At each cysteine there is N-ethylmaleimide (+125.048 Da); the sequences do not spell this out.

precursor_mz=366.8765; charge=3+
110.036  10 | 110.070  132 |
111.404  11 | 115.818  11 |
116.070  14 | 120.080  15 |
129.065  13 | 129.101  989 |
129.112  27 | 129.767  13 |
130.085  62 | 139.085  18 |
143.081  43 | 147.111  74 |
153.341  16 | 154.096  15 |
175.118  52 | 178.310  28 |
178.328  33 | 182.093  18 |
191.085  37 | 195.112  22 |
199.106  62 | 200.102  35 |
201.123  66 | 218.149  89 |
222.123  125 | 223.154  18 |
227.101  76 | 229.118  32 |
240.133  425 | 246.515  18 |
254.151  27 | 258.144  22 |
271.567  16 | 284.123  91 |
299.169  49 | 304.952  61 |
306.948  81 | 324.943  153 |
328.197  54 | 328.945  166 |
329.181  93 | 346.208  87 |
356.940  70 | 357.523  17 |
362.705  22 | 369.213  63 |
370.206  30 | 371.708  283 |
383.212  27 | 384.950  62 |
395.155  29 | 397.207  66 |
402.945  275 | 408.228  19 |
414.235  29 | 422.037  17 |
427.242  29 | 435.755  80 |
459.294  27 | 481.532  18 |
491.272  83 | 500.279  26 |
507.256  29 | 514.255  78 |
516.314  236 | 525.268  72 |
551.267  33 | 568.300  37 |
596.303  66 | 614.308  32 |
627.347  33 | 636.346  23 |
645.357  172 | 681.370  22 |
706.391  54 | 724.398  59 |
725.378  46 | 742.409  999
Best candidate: VEKPEGLQAK
Probability: 0.99
Mods: none
Calculated monoisotopic mass: 1097.6081 Da
Precursor mass error: -0.4 ppm
Explained intensity: 59%
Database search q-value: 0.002
Neutral mass: 1097.608 Da
Order not shown by the fragments: none
Matched peaks: 129.101 -> y1-H2O, 130.085 -> y1-NH3, 147.111 -> y1, 201.123 -> a2, 218.149 -> y2, 229.118 -> b2, 284.123 -> int PEG, 299.169 -> int GLQ, 328.197 -> y3-H2O, 329.181 -> y3-NH3, 346.208 -> y3, 362.705 -> y7-H2O^2, 370.206 -> int GLQA, 371.708 -> y7^2, 397.207 -> int PEGL, 427.242 -> y8-NH3^2, 435.755 -> y8^2, 459.294 -> y4, 491.272 -> y9-H2O^2, 500.279 -> y9^2, 516.314 -> y5, 525.268 -> int PEGLQ, 596.303 -> int PEGLQA, 627.347 -> y6-H2O, 645.357 -> y6, 724.398 -> y7-H2O, 725.378 -> y7-NH3, 742.409 -> y7

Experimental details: Organisms in this study: Yarrowia lipolytica and Rhodotorula toruloides. Cleaved with trypsin. Fragmentation mode: HCD.